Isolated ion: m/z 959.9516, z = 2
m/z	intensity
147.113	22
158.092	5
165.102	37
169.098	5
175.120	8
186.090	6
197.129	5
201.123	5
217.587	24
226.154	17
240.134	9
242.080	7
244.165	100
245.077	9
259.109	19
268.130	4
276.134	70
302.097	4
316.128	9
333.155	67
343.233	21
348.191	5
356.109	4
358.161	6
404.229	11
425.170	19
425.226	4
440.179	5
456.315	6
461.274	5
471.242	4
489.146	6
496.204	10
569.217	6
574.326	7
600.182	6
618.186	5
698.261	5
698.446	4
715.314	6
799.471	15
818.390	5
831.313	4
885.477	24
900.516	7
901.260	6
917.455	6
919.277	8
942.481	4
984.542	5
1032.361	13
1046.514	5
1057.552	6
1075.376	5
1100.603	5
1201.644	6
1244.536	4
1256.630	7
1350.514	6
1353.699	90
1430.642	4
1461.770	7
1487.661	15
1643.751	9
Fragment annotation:
y1	147.113
y2	244.165
y3	343.233
y4	456.315
y6	698.446
y9	1057.552
y12	1430.642
y13	1487.661
y15	1643.751
b2	276.134
b3	333.155
b12	1350.514
y2-H2O	226.154
b2-NH3	259.109
b3-NH3	316.128
b5-H2O	471.242
b7-H2O	715.314
int(VP)	197.129
int(DE)	245.077
int(GDE)	302.097
int(DEI)	358.161
int(DEED)	489.146
Likeliest peptide: FQGVGDEEDEDEIIVPK (high, 99%)
Theoretical neutral mass: 1917.8844 Da | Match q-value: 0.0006 | Organism: Homo sapiens | Measured neutral mass: 1917.889 Da | Residues the ladder does not order: F1-Q2, D6-E8, D9-D11

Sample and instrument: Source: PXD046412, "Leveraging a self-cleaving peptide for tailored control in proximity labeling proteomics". Taxonomy: Homo sapiens. Experimental condition: material: cells; extract: streptavidin pull-down of biotinylated proteins. The protein sample was treated with trypsin for digestion. Mass spectrometer used: Q Exactive HF. Fragment peaks have been charge-reduced to 1+ wherever their charge could be determined.